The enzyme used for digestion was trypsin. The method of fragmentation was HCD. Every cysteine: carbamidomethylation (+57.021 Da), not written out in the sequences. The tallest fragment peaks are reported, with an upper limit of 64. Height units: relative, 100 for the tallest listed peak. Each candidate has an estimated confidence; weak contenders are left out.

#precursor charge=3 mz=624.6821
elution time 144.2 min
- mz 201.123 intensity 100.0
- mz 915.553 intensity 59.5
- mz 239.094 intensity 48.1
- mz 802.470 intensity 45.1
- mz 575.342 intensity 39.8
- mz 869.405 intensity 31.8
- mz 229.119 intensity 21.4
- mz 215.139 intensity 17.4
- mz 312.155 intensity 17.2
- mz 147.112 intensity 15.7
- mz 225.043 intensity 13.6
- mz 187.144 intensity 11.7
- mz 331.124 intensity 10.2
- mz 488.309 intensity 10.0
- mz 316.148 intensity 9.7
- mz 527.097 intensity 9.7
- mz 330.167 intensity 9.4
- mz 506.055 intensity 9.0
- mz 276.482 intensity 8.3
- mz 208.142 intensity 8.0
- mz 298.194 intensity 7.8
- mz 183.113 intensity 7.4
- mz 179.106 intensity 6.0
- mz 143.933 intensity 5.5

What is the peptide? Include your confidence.
* DLTLANDTILNLSDLIK (very high, 99%)

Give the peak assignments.
147.11 (y1 +K); 187.14 (y3++ +LI); 488.31 (y4 +D); 575.34 (y5 +S); 802.47 (y7 +NL); 915.55 (y8 +L); 229.12 (b2 +DL); 330.17 (b3 +T); 312.16 (b3-H2O); 201.12 (a2); 215.14 (int(LT)); 316.15 (int(LSD)); 331.12 (int(NDT))

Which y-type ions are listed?
y1, y3, y4, y5, y7 and y8.

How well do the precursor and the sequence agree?
Using the theoretical m/z of 624.6823, one obtains an error of -0.4 ppm.

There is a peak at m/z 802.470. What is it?
m/z 802.470, ion y7, the last 7 residues (NLSDLIK), charge 1+.

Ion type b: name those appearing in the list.
b2 and b3.